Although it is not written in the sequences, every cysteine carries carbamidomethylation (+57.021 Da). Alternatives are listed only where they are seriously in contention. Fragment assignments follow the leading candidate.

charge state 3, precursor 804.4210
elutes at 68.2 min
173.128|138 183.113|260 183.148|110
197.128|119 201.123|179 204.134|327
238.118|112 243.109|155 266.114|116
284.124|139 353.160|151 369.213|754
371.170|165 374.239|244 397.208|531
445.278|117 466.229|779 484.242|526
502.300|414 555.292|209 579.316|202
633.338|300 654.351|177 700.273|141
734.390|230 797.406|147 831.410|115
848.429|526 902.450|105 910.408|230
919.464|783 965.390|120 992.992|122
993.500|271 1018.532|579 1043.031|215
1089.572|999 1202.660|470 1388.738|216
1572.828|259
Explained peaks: 204.13 -> y2 +GK, 374.24 -> y4 +GI, 445.28 -> y5 +A, 502.30 -> y6 +G, 633.34 -> y7 +M, 734.39 -> y8 +T, 848.43 -> y9 +N, 919.46 -> y10 +A, 1018.53 -> y11 +V, 1089.57 -> y12 +A, 1202.66 -> y13 +L, 1388.74 -> y14 +W, 1572.83 -> y16 +PS, 284.12 -> b3 +[-17.0265]-QTA, 397.21 -> b4 +I, 484.24 -> b5 +S, 654.35 -> b7 +IG, 831.41 -> y9-NH3, 902.45 -> y10-NH3, 266.11 -> b3-H2O, 466.23 -> b5-H2O, 579.32 -> b6-H2O, 369.21 -> a4, 173.13 -> IS-CO internal, 183.11 -> IS-H2O internal, 201.12 -> IS internal, 243.11 -> GAN internal, 353.16 -> PSW-H2O internal, 371.17 -> PSW internal, 555.29 -> PSWLA internal
Rank 1: [-17.0265]-QTAISIGANPSWLAVANTMGAGIGK
ID confidence: very strong, 99%
Elemental formula: C106H171N29O33S | Monoisotopic mass: 2410.2315 Da | Intensity explained: 87% | Backbone bonds with an ion: 17 of 24 | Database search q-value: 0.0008 | Neutral mass: 2410.241 Da | Order not shown by the fragments: Q1-A3, I6-G7, A8-N9, P10-S11, G22-I23, G24-K25

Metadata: The study's record names Anaerostipes caccae and Pseudoramibacter alactolyticus. Peptides were generated by digestion with trypsin. Instrument = Q Exactive; fragmentation = HCD.